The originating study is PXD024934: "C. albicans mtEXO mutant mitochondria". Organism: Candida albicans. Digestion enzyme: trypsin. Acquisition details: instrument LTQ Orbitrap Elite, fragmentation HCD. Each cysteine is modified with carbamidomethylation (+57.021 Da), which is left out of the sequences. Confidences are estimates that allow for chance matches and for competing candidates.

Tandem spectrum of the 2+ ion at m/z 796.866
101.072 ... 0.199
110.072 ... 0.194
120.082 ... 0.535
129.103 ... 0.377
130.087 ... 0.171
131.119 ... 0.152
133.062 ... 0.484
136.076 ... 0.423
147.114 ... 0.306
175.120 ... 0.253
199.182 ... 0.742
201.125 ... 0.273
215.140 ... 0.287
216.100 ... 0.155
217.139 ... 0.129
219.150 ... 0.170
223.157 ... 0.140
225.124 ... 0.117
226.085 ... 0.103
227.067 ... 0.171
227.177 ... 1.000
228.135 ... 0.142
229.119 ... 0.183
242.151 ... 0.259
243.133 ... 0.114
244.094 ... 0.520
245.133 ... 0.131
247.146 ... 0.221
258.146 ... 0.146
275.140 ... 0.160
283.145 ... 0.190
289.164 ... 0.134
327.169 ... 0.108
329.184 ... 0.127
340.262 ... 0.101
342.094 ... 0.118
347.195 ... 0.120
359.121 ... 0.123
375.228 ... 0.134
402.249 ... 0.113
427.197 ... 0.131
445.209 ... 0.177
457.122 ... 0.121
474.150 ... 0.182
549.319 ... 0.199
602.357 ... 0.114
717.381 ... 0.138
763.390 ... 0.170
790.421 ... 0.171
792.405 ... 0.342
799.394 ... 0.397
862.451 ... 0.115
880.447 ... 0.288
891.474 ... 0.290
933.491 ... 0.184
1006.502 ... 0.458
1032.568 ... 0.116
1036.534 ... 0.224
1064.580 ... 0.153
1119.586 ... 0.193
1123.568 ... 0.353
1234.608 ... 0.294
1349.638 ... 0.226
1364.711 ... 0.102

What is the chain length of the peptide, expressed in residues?
Peptide length = 13 residues.

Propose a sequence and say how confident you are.
DQDDLDVNEFLNR (0.99)

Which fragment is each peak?
120.082: imm(F)
244.094: b2
1006.502: y8
792.405: y6
1234.608: y10
891.474: y7
175.120: y1
1349.638: y11
101.072: imm(Q)
549.319: y4
1119.586: y9
474.150: b4
227.067: b2-NH3
216.100: a2
289.164: y2
359.121: b3
457.122: b4-NH3
342.094: b3-NH3
402.249: y3
226.085: b2-H2O
Probably co-isolated: LLIQSGVYDQVVEK [z=2] - y1 147.114, b2 227.177, b3 340.262, y3 375.228, y5 602.357, y6 717.381, y7 880.447, y9 1036.534, y10 1123.568, y12 1364.711